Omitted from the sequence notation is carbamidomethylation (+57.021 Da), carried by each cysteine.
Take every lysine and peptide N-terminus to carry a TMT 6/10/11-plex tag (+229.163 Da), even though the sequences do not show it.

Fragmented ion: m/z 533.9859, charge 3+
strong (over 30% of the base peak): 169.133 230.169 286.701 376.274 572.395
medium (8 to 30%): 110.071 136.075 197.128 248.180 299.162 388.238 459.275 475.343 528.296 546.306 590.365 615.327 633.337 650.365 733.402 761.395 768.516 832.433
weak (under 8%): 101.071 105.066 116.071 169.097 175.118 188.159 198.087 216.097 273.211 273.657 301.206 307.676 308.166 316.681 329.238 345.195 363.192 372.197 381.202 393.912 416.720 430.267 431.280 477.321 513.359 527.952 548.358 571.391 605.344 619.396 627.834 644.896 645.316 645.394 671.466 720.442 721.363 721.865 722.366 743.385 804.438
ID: ASASSQAPVPVK 0.99
Modified residues: only the fixed ones
Formula: C65[13C]8H124N16[15N]2O21
Mass error: -2.4 ppm
Intensity explained: 73%
Bonds covered: 11 of 11
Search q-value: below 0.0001
Source protein: Phosphatidylinositol 3,4,5-trisphosphate 5-phosphatase 1 (Inpp5d, Q9ES52)
Protein positions: 1113-1124
Measured neutral mass: 1598.936 Da
Annotated peaks:
ion	m/z
y1	376.274
y2	475.343
y3	572.395
y3^2	286.701
y4	671.466
y5	768.516
b1	301.206
b2	388.238
b3	459.275
b4	546.306
b5	633.337
b6	761.395
b7	832.433
b4-H2O	528.296
b5-H2O	615.327
b6-H2O	743.385
a1	273.211
a3	431.280
a5	605.344
a6	733.402
a7	804.438
int(AP)	169.097
int(PV-CO)	169.133
int(PV)	197.128
int(SQ-H2O)	198.087
int(SQ)	216.097
imm(Q)	101.071
intact tag	230.169

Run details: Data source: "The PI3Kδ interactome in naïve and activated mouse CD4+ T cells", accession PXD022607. Species: Mus musculus. Sample details: material: CD4+ T cell blasts; extract: streptavidin affinity purification; mixed: p110δ-AviTag vs control pull-down, unstimulated vs TCR-stimulated. Digestion was done with trypsin. The mass spectrometer used was Q Exactive Plus, with HCD as the fragmentation method.